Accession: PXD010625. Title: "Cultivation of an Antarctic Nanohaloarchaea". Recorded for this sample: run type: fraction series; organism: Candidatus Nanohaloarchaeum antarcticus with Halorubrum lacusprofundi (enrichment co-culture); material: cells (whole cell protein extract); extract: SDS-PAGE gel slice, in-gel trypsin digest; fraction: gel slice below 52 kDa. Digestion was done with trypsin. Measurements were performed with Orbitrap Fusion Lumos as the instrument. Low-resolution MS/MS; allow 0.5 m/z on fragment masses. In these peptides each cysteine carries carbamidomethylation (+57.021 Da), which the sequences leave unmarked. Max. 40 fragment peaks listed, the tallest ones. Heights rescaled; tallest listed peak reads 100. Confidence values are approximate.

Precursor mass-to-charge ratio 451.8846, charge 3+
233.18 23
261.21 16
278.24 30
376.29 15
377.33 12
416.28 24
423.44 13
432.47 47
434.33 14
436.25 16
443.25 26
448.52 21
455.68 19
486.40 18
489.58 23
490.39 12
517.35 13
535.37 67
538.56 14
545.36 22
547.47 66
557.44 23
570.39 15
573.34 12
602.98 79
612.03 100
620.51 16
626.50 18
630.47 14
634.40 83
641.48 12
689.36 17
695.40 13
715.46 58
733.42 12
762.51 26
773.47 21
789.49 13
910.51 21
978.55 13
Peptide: MEDDTKVSAVMK
Probability: 99%
Modifications: none
Formula: C55H96N14O21S2
Monoisotopic mass: 1352.6316 Da
Order not fixed by the main ion series: S8-A9, M11-K12
Marked peaks:
y11^2+: 612.03
y6: 634.40
y11-H2O^2+: 602.98
y5: 535.37
y10^2+: 547.47
y8^2+: 432.47
y2: 278.24
y7: 762.51
b9^2+: 489.58
a2: 233.18
b2: 261.21
b3: 376.29
y9: 978.55
y8-H2O^2+: 423.44
y5-H2O: 517.35
y3: 377.33